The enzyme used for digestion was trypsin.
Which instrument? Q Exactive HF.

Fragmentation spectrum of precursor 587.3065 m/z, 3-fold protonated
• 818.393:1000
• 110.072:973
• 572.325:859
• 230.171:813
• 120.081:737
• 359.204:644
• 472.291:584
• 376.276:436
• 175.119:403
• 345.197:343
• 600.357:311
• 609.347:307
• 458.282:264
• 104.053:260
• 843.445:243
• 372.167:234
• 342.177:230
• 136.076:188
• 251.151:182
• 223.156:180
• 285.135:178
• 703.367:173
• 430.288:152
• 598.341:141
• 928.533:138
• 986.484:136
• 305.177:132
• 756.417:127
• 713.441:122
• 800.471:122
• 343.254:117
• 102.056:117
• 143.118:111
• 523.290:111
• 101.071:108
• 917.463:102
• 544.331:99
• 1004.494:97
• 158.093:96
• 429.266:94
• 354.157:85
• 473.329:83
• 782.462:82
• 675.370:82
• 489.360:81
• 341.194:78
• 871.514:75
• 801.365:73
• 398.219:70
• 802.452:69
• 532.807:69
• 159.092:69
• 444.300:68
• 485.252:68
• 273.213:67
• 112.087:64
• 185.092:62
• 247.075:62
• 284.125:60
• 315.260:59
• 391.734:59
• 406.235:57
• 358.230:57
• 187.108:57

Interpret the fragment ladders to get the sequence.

With m/z 587.3065 and charge 3+, the precursor has a neutral mass of 1758.898 Da.

y ions: C-terminus first, starting mass water plus a proton (19.018):
y1 175.119: +156.101 = R
y3 359.204: +184.085 = a gap (could be P + S, in either order)
y4 472.291: +113.087 = L/I
y5 609.347: +137.056 = H
y6 756.417: +147.070 = F
y7 843.445: +87.028 = S
The gap from the last y ion to the whole peptide (MH+) is 916.46, which corresponds to a gap, left open

Beginning at a proton (1.007), read the b ions from the N-terminus:
b1 345.197: +344.190 = D with the terminal +229.16
b2 458.282: +113.085 = L/I
b3 572.325: +114.043 = N
b4 703.367: +131.042 = M
b5 818.393: +115.026 = D
b6 917.463: +99.070 = V
b7 1004.494: +87.031 = S

From these steps alone: [TMT6plex]-DLNMDVSFHL<184.085>R. L stands for leucine or isoleucine, which have the same mass.

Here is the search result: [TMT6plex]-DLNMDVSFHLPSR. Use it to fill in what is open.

184.085: PS, 184.085 by calculation
Whole peptide: calculated 1758.893 Da, measured 1758.898.

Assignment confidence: 99%
Assigned peaks:
175.119	y1
359.204	y3
472.291	y4
609.347	y5
305.177	y5 2+
756.417	y6
843.445	y7
345.197	b1
458.282	b2
572.325	b3
703.367	b4
818.393	b5
917.463	b6
1004.494	b7
158.093	y1-NH3
341.194	y3-H2O
342.177	y3-NH3
801.365	b5-NH3
986.484	b7-H2O
430.288	a2
544.331	a3
675.370	a4
185.092	int. PS
187.108	int. VS
223.156	int. HL-CO
247.075	int. MD
251.151	int. HL
285.135	int. FH
354.157	int. SFH-H2O
372.167	int. SFH
398.219	int. FHL
485.252	int. SFHL
104.053	immonium M
110.072	immonium H
112.087	immonium R-NH3
120.081	immonium F
230.171	tag ion